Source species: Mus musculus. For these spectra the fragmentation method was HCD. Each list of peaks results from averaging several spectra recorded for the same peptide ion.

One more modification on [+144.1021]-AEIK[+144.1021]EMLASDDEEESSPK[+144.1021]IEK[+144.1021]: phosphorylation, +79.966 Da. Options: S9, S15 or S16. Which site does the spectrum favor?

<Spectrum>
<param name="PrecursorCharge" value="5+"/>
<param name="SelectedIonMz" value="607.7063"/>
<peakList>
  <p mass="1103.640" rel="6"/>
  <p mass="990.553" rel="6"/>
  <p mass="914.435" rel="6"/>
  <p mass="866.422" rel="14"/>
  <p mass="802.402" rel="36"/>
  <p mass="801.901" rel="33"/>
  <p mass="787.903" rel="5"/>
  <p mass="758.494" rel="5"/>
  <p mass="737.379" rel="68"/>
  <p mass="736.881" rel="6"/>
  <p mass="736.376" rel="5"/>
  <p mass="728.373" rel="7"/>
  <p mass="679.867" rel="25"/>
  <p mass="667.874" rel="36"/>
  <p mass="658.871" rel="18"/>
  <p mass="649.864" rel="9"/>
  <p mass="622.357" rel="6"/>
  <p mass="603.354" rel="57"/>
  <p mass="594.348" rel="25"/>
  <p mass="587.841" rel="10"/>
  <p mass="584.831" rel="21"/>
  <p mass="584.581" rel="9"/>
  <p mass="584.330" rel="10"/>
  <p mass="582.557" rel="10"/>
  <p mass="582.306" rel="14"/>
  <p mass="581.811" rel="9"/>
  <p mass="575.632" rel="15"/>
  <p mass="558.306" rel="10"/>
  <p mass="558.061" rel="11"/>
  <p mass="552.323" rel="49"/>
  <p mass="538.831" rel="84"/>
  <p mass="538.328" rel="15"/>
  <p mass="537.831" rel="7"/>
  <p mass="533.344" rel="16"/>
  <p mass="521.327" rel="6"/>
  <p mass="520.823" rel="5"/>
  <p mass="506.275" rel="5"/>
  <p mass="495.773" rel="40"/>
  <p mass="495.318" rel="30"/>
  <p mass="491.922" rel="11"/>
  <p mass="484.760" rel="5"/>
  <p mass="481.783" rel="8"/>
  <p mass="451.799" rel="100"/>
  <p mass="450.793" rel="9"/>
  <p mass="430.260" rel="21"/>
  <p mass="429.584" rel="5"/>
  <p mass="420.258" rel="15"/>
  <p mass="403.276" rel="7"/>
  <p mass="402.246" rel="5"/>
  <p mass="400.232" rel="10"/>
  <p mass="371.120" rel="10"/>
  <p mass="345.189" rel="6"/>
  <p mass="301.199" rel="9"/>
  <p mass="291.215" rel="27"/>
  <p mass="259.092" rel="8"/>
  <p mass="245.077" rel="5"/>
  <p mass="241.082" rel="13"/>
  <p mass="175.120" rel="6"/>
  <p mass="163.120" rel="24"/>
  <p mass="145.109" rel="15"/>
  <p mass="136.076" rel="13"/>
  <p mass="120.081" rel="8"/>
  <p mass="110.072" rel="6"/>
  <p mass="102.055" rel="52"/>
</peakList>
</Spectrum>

The signal assigned to y7²⁺ at 538.831, y8²⁺ at 603.354 and y9²⁺ at 667.874 is compatible with S9 and not with S15. y7²⁺ at 538.831, y8²⁺ at 603.354 and y9²⁺ at 667.874 can be matched with the modification on S9, but not with it on S16. The site is S9: [+144.1021]-AEIK[+144.1021]EMLAS[+79.9663]DDEEESSPK[+144.1021]IEK[+144.1021].

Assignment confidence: confident
Explained peaks:
291.215	y1
420.258	y2
533.344	y3
403.276	y4²⁺
451.799	y5²⁺
495.318	y6²⁺
538.831	y7²⁺
603.354	y8²⁺
667.874	y9²⁺
345.189	b2
430.260	b5²⁺
990.553	b6
1103.640	b7
552.323	b7²⁺
587.841	b8²⁺
402.246	y2-H2O
594.348	y8-H2O²⁺
658.871	y9-H2O²⁺
622.357	b9-H3PO4²⁺
679.867	b10-H3PO4²⁺
737.379	b11-H3PO4²⁺
801.901	b12-H3PO4²⁺
866.422	b13-H3PO4²⁺
241.082	int. EE-H2O
245.077	int. DE
259.092	int. EE
102.055	immonium E
145.109	tag ion
802.402	b12-H3PO4²⁺+i